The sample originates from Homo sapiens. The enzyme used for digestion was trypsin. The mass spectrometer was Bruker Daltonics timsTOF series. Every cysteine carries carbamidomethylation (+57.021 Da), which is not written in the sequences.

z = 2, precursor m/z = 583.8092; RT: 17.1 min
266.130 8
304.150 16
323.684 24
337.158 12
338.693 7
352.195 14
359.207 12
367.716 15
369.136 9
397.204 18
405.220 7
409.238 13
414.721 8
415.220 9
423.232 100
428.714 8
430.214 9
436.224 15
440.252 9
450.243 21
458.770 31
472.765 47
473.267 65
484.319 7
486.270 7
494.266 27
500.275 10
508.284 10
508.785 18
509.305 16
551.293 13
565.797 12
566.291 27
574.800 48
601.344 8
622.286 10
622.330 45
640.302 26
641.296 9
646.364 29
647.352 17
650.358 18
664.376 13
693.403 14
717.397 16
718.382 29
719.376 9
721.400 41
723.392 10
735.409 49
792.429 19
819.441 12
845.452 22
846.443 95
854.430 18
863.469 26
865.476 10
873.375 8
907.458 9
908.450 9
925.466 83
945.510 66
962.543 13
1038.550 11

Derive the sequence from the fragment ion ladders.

For the precursor at m/z 583.8092 in charge state 2+, the neutral mass is 1165.604 Da.

Take water plus a proton (19.018) as the start and read the y series from the C-terminus:
y 304.150: +285.132 = a gap that could be E + R, or V + W
y 640.302: +336.152 = an unread stretch
y 854.430: +214.128 = a gap that could be L/I + T
y 925.466: +71.036 = A
y 1038.550: +113.084 = L/I
Last y -> MH+ (whole peptide): 128.06 = Q

The b ladder begins at 1.007 (a proton) and is read from the N-terminus:
b 664.376: +663.369 = an unread stretch
b 735.409: +71.033 = A
b 863.469: +128.060 = Q
b 962.543: +99.074 = V
From the final b ion to the whole peptide (MH+ minus water): 186.06 = a gap that could be A + D, or E + G

Between the cleavages of b 664.376 and y 640.302, by the precursor mass: 137.06 = H

Reading, N- to C-terminus: QLA{214.128}HAQV{186.06} (unresolved stretches are given as masses). Read L as L or I.

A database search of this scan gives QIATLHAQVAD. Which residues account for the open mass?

214.128 = TL (calculated 214.132)
186.06 = AD (calculated 186.064)
Whole peptide: calculated 1165.609 Da, measured 1165.604.

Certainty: secure, 99%
Peak labels:
304.150: y3
323.684: b6-H2O++
337.158: internal HAQ
352.195: internal TLH
359.207: b7-H2O++
397.204: b4-NH3
423.232: b8-H2O++
450.243: internal LHAQ
472.765: b9-H2O++
473.267: b9-NH3++
508.284: b10-H2O++
508.785: b10-NH3++
509.305: b5-H2O
574.800: precursor-H2O++
622.286: y6-H2O
640.302: y6
646.364: b6-H2O
647.352: b6-NH3
664.376: b6
717.397: b7-H2O
718.382: b7-NH3
735.409: b7
845.452: b8-H2O
846.443: b8-NH3
854.430: y8
863.469: b8
907.458: y9-H2O
908.450: y9-NH3
925.466: y9
945.510: b9-NH3
962.543: b9
1038.550: y10